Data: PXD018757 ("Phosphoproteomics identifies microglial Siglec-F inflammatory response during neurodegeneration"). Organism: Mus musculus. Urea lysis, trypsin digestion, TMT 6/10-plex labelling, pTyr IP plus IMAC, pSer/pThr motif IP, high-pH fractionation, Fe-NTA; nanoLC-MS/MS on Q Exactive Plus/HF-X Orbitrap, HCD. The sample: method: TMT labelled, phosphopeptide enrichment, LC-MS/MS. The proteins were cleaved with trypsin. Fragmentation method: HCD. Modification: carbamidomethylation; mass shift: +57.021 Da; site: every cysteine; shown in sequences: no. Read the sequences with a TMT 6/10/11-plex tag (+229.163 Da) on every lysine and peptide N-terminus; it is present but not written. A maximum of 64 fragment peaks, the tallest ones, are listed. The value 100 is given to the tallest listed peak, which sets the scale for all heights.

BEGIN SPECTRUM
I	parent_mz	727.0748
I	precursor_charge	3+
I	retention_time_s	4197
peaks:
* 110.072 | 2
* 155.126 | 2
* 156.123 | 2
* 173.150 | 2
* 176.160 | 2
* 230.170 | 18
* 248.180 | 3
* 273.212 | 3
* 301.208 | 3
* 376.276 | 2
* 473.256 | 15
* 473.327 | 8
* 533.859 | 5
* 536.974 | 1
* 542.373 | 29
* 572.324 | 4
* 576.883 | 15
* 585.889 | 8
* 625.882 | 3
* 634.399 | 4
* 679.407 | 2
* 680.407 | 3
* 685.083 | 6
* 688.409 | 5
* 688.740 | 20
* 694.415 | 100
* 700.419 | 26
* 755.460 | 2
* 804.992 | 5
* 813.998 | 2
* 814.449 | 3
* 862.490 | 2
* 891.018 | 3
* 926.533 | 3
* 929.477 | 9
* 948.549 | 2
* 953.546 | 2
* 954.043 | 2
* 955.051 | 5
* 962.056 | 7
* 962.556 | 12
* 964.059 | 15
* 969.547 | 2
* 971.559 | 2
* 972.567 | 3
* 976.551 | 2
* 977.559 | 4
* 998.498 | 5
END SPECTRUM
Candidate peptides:
1. AGDVLEDS(+79.97)PKRPK (99%)
Modified residues: phosphorylation on S8; Chemical formula: C84[13C]12H163N21[15N]3O30P; Calculated mass: 2178.2018 Da; Cleavages seen: 8 of 12; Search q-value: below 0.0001; Neutral mass: 2178.203 Da
Fragment assignments:
230.170  whole tag
273.212  a1
301.208  b1
376.276  y1
473.256  b3
473.327  y2
533.859  y5-NH3++
542.373  y5++
572.324  b4
576.883  y6-H3PO4++
634.399  y7-H3PO4++
694.415  prec-H3PO4+++
755.460  y9-H3PO4++
804.992  y10-H3PO4++
814.449  b6
891.018  y12-H3PO4++
929.477  b7
998.498  b8-H3PO4